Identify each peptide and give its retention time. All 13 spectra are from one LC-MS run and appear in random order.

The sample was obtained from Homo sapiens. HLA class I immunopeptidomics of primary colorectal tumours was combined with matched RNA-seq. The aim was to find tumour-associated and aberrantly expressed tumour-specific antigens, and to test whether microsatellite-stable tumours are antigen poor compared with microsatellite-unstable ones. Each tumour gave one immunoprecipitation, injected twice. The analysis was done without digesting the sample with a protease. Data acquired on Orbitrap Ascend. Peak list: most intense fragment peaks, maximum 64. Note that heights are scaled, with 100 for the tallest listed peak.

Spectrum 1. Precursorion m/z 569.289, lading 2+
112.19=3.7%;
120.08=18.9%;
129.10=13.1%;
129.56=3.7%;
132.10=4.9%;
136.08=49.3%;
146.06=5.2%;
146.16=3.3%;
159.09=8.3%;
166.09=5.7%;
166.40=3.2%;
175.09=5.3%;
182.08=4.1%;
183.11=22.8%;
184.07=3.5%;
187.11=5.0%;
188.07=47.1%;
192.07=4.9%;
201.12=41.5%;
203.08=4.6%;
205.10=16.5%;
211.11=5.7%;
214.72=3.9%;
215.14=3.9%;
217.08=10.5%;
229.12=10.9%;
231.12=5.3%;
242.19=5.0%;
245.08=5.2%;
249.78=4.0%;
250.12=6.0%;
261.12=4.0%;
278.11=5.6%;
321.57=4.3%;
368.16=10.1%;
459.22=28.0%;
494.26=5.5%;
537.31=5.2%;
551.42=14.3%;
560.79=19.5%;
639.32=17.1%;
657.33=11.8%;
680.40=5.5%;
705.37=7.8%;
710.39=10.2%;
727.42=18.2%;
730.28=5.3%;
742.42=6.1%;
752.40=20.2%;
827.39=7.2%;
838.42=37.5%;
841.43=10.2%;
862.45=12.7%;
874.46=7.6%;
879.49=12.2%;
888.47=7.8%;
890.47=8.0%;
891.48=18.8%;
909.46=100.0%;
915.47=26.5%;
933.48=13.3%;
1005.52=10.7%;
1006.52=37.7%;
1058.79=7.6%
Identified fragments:
909.46	y7
136.08	Y immonium
201.12	a2
838.42	y6
915.47	b8-H2O
752.40	b7-H2O
639.32	b6-H2O
205.10	y1
933.48	b8
657.33	b6
229.12	b2
368.16	y2
159.09	W immonium
211.11	b2-H2O
Likeliest peptide: EVASNRIYW (confidence 99%)
Elution time: 72.3 minutes

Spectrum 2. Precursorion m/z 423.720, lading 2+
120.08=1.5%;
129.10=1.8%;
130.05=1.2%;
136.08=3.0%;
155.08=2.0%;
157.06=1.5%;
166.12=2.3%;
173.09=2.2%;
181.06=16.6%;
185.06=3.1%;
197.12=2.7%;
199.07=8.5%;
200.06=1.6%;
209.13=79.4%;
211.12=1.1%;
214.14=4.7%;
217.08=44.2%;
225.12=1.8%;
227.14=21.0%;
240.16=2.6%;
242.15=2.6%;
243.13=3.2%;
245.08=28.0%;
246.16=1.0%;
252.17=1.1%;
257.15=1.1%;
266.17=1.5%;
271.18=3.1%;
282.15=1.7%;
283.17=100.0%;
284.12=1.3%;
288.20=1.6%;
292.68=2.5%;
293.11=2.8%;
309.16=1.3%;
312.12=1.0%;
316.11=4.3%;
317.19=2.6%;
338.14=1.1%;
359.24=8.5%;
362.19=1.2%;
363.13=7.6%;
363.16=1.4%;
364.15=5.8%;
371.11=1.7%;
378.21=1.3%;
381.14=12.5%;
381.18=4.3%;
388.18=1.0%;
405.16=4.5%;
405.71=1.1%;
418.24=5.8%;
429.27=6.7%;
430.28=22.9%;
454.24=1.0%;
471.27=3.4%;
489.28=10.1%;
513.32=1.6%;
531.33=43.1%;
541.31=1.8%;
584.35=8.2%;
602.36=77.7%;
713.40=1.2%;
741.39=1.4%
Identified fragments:
602.36	y6
217.08	a2
531.33	y5
245.08	b2
430.28	y4
359.24	y3
584.35	y6-H2O
316.11	b3
271.18	y2-NH3
292.68	y6-H2O(2+)
173.09	int. AT
155.08	int. AT-H2O
513.32	y5-H2O
288.20	y2
266.17	y5(2+)
713.40	y7-H2O
Likeliest peptide: DEATAARL (confidence 99%)
Elution time: 33.9 minutes

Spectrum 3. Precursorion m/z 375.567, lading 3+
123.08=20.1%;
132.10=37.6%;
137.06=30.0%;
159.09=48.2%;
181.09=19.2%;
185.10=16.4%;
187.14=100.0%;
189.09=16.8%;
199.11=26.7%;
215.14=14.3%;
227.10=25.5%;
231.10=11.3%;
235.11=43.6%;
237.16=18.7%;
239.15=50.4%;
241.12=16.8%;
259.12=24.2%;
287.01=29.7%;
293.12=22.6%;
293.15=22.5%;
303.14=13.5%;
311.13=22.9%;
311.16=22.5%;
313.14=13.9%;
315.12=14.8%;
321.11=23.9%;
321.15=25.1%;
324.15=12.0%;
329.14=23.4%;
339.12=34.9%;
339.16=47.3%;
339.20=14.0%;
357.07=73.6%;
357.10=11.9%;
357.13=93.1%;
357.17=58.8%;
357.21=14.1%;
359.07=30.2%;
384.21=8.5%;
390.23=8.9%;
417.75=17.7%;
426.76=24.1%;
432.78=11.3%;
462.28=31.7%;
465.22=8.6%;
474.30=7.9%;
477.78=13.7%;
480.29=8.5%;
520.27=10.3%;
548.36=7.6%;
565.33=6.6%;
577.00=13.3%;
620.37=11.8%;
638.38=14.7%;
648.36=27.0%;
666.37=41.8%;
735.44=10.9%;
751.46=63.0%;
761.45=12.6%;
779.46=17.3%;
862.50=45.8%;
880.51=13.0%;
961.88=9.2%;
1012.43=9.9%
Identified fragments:
187.14	a2
751.46	a6
159.09	W immonium
862.50	b7-H2O
666.37	b5
132.10	y1
462.28	b4-H2O
648.36	b5-H2O
779.46	b6
638.38	a5
215.14	b2
880.51	b7
761.45	b6-H2O
390.23	b6(2+)
480.29	b4
Likeliest peptide: TIKHWITII (confidence 99%)
Elution time: 91.6 minutes

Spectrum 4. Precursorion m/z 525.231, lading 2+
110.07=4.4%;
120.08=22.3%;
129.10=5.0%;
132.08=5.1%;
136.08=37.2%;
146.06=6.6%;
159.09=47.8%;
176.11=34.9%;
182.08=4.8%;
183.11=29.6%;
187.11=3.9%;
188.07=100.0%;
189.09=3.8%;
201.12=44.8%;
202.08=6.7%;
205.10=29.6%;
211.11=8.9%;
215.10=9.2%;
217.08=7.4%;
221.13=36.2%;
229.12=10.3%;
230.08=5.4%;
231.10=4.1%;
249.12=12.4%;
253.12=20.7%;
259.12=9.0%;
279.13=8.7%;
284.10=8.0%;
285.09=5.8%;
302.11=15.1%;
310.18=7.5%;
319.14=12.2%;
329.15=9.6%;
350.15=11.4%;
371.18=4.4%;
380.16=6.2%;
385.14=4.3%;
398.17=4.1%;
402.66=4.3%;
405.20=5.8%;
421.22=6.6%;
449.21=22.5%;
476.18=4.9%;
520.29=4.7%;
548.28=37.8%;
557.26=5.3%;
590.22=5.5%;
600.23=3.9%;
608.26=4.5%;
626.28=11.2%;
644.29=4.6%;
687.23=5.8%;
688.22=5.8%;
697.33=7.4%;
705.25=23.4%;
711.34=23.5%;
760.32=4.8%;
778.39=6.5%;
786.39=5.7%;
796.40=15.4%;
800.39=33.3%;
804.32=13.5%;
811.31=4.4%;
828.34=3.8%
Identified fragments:
159.09	W immonium
201.12	a2
205.10	y1
705.25	y6-NH3
302.11	y2-NH3
804.32	y7-NH3
319.14	y2
626.28	b6-H2O
229.12	b2
329.15	int. VDN
211.11	b2-H2O
310.18	b3-H2O
590.22	y5-NH3
557.26	b5
476.18	y4-NH3
644.29	b6
828.34	b8-NH3
Likeliest peptide: EVVDNSSNW (confidence 99%)
Elution time: 57.2 minutes

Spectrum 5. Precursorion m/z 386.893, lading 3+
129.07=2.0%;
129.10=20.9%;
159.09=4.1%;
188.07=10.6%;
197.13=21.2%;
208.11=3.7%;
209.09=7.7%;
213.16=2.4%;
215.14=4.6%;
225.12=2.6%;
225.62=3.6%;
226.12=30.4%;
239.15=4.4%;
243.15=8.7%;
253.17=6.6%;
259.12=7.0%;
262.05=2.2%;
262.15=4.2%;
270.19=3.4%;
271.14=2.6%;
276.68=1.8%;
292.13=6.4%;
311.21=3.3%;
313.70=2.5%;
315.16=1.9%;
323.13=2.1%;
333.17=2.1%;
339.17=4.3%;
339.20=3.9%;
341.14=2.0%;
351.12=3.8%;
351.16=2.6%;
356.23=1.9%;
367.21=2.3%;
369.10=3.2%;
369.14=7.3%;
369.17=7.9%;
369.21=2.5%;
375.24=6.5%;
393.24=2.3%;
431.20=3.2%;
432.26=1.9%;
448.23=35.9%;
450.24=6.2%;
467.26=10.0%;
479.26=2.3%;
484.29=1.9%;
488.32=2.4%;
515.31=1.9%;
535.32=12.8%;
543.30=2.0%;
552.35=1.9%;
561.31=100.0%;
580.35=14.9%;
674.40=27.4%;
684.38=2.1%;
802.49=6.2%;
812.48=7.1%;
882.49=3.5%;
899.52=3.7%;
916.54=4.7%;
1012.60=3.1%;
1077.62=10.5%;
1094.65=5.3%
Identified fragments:
561.31	y4
448.23	y3
674.40	y5
580.35	b5-H2O
467.26	b4-H2O
243.15	int. NK
292.13	y2
802.49	y6
916.54	y7
215.14	a2
339.17	b3-H2O
159.09	W immonium
270.19	int. LR
431.20	y3-NH3
1012.60	y8-NH3
225.12	b2-H2O
393.24	y6-NH3(2+)
543.30	y4-H2O
356.23	int. LNK
515.31	y8(2+)
Likeliest peptide: ELNKILRSW (confidence 99%)
Elution time: 77.9 minutes

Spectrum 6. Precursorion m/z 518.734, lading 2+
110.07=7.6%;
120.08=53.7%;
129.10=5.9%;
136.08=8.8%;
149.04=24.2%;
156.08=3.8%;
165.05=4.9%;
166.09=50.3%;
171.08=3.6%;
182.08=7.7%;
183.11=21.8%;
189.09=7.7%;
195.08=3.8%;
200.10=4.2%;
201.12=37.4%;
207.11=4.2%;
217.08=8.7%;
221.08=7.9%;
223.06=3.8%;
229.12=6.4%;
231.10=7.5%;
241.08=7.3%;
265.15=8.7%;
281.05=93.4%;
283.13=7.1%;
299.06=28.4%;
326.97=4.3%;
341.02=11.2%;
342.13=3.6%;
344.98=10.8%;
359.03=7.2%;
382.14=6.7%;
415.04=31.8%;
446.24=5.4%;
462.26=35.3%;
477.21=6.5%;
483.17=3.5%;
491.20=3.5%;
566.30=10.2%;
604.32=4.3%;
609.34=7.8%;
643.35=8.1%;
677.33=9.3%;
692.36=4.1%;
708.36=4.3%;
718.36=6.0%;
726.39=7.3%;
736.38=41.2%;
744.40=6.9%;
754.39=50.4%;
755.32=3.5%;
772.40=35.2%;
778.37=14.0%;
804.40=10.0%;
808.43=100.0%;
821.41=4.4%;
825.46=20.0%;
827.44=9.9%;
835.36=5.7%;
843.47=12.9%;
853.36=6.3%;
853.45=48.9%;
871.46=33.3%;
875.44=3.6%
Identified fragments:
120.08	F immonium
166.09	y1
778.37	y7
677.33	y6
110.07	H immonium
231.10	a2
241.08	b2-H2O
477.21	y4
853.36	b8-H2O
342.13	b3-H2O
Likeliest peptide: EETSLHSSF (confidence 99%)
Probably co-isolated: EVAQRSTVF, charge 2, m/z 518.78; its peaks: b2 229.12, y2 265.15, y5 609.34, b7 772.40, y7 808.43, b8 871.46
Elution time: 45.3 minutes

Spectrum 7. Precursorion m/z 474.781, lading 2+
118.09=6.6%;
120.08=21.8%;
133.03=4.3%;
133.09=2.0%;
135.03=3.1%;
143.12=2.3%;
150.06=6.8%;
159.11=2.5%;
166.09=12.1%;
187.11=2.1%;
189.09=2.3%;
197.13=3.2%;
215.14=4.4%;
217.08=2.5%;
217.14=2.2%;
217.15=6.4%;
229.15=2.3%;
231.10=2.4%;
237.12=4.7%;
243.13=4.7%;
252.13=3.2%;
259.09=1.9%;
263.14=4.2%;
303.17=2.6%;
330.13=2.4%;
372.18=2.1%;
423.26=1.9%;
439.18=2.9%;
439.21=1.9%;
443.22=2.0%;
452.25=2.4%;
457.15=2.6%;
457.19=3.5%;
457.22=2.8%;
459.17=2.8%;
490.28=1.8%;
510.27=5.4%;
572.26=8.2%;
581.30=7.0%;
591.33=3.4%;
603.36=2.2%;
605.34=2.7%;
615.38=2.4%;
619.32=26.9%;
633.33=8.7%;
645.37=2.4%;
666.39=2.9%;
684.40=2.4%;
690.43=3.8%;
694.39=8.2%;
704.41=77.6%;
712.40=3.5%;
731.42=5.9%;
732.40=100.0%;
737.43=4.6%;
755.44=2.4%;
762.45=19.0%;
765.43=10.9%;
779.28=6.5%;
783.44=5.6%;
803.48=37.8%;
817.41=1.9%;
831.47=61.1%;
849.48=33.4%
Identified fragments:
732.40	b6
704.41	a6
831.47	b7
803.48	a7
849.48	y7
619.32	b5
120.08	F immonium
762.45	y6
118.09	y1
217.15	y2
243.13	int. EI
215.14	int. EI-CO
591.33	a5
159.11	a2
615.38	y5
187.11	b2
490.28	b4
Likeliest peptide: VSFREIVV (confidence 99%)
Elution time: 83.0 minutes

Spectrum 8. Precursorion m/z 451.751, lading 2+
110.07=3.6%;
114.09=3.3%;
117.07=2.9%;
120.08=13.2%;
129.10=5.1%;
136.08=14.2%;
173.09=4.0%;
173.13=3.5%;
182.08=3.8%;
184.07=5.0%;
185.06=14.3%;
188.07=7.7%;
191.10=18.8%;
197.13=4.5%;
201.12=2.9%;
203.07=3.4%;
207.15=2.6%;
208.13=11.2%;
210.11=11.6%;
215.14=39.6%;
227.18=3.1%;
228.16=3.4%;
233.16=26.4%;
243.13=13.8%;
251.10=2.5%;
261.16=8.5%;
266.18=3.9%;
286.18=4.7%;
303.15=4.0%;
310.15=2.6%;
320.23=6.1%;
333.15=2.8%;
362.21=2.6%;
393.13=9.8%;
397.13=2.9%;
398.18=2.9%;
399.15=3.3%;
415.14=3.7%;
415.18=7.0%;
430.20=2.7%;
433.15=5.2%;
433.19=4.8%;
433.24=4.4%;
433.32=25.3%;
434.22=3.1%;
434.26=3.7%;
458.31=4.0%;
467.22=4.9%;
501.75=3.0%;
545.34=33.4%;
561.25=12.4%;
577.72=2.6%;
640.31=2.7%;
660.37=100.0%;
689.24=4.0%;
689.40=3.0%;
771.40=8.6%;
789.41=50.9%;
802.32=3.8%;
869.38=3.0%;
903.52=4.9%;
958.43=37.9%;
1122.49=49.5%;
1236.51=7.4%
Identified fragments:
660.37	y6
789.41	y7
215.14	a2
545.34	y5
243.13	b2
771.40	b7
458.31	y4
114.09	y1-H2O
430.20	int. DSAR
Likeliest peptide: LEDSARVL (confidence 99%)
Elution time: 45.9 minutes

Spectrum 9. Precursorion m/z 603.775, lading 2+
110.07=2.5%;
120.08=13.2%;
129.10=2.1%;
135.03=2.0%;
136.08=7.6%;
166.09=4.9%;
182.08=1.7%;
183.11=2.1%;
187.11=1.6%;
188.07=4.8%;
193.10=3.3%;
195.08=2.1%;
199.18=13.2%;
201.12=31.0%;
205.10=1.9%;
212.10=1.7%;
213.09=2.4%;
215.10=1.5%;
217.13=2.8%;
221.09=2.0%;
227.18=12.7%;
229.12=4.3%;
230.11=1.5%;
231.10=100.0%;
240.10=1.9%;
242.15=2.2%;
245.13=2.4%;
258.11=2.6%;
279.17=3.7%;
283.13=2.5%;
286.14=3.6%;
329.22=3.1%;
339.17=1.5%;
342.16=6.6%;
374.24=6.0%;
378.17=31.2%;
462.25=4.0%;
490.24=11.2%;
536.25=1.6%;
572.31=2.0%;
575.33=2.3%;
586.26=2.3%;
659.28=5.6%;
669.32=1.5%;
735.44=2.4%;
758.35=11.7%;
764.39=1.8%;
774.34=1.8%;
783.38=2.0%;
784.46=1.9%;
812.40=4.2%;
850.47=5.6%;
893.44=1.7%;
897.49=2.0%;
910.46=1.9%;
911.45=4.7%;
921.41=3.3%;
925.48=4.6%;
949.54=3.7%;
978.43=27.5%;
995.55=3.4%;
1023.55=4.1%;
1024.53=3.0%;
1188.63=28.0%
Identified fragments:
378.17	int. YVD
201.12	a2
978.43	y8
758.35	y6
136.08	Y immonium
342.16	y2
659.28	y5
229.12	b2
286.14	b3
921.41	y7
110.07	H immonium
205.10	y1
Likeliest peptide: DIGYVDTTHW (confidence 99%)
Elution time: 83.9 minutes

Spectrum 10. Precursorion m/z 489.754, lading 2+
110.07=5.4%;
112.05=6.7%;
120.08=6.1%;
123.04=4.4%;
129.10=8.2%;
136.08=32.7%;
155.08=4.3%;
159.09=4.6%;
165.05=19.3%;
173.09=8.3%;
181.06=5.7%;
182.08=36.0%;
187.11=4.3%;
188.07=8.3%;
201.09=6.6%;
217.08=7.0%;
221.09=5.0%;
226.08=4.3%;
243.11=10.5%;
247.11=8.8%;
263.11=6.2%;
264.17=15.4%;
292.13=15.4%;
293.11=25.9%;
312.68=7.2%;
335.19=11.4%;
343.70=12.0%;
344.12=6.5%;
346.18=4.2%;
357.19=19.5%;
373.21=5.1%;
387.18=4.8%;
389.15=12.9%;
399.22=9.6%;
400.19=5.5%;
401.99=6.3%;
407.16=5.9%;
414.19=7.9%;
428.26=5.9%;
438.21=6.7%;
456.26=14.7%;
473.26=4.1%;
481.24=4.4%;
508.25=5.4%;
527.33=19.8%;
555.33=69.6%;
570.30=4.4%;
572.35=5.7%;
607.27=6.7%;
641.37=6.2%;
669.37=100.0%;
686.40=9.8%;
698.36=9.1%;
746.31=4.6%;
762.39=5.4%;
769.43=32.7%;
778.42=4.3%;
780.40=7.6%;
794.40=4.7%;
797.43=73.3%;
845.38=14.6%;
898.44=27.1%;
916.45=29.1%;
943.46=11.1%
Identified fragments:
669.37	b6
797.43	b7
555.33	b5
182.08	y1
136.08	Y immonium
769.43	a7
293.11	y2-NH3
527.33	a5
357.19	b3
292.13	y2-H2O
456.26	b4
335.19	b6(2+)
243.11	int. NQ
399.22	b7(2+)
173.09	a2
780.40	b7-NH3
201.09	b2
641.37	a6
428.26	a4
407.16	y3-NH3
481.24	prec-NH3(2+)
778.42	y6
Likeliest peptide: AERVVNQY (confidence 99%)
Elution time: 29.7 minutes

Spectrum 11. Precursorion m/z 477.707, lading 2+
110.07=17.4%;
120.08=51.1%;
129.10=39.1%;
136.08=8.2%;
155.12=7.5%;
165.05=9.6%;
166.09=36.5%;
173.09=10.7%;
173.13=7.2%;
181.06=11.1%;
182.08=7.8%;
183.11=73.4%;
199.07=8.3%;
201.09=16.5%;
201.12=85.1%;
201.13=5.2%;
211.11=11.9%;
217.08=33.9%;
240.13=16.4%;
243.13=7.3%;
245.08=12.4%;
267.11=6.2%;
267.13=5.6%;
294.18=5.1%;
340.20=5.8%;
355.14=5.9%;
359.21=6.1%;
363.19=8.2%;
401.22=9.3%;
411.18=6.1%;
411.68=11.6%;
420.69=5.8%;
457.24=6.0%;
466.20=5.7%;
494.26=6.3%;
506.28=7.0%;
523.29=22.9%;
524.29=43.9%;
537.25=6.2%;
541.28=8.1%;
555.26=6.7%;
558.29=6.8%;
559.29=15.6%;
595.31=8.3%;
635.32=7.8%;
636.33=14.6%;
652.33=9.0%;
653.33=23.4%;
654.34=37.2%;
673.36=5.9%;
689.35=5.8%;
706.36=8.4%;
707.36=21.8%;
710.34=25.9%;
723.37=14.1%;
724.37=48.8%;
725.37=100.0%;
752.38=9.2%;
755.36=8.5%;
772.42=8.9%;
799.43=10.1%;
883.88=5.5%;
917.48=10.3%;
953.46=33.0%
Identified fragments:
120.08	F immonium
166.09	y1
217.08	a2
710.34	y6
245.08	b2
411.68	y7-NH3(2+)
595.31	y5
494.26	y4
411.18	y7-H2O(2+)
294.18	y2
Likeliest peptide: DEDTAEKF (confidence 99%)
Elution time: 34.5 minutes

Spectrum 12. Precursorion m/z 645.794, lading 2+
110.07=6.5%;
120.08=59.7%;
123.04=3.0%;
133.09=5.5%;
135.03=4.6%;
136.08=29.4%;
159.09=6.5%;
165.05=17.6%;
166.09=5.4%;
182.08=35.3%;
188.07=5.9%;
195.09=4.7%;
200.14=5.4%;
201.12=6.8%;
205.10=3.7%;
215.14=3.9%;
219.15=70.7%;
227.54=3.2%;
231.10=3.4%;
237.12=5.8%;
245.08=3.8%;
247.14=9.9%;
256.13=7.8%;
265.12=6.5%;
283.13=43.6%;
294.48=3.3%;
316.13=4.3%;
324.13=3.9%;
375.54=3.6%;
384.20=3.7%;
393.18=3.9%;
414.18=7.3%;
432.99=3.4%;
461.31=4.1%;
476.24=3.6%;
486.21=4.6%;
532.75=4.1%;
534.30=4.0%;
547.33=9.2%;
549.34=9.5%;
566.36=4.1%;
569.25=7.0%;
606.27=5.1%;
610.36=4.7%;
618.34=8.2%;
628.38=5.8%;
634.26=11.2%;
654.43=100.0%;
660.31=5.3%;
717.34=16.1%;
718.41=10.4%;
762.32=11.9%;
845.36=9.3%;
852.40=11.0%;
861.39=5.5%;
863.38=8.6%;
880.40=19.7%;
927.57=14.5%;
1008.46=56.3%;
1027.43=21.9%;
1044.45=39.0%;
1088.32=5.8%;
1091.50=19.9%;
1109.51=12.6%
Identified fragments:
219.15	a2
120.08	F immonium
1008.46	b8
283.13	y2
1044.45	y8
182.08	y1
136.08	Y immonium
1027.43	y8-NH3
1091.50	b9-H2O
880.40	b7
717.34	b6
1109.51	b9
852.40	a7
247.14	b2
414.18	int. FEH
265.12	y2-H2O
110.07	H immonium
660.31	b5
195.09	int. HG
486.21	int. HGYQ
324.13	int. EHG
393.18	y3-H2O
Likeliest peptide: FVFEHGYQTY (confidence 99%)
Elution time: 75.4 minutes

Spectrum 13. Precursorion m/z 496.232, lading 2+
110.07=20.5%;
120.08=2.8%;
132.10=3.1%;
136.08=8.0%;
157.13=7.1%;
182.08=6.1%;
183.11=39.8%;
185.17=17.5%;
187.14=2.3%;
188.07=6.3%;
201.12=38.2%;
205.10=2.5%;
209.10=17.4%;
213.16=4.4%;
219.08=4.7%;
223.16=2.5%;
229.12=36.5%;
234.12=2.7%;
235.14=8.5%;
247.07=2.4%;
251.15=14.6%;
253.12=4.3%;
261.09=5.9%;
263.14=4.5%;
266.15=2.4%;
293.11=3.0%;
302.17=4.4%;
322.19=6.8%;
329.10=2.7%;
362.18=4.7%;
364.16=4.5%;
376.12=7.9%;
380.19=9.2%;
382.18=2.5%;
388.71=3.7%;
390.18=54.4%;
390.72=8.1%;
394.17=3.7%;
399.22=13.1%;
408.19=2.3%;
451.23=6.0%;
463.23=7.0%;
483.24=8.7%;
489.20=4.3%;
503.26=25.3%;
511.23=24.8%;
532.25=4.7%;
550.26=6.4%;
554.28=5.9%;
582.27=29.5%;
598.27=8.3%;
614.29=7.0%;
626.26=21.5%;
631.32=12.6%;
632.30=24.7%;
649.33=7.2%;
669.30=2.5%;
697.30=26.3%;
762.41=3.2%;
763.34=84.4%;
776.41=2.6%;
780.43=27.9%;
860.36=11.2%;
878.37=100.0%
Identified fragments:
878.37	y7
763.34	y6
390.18	y3
201.12	a2
229.12	b2
503.26	y4
511.23	int. MEIH
632.30	y5
110.07	H immonium
209.10	int. HA
251.15	int. IH
860.36	y7-H2O
380.19	int. EIH
136.08	Y immonium
376.12	int. DME
614.29	y5-H2O
322.19	int. IHA
182.08	y1
451.23	int. EIHA
261.09	int. ME
362.18	int. EIH-H2O
219.08	int. DM-CO
489.20	b4
253.12	y2
223.16	int. IH-CO
382.18	y6(2+)
247.07	int. DM
Likeliest peptide: LDMEIHAY (confidence 99%)
Elution time: 71.4 minutes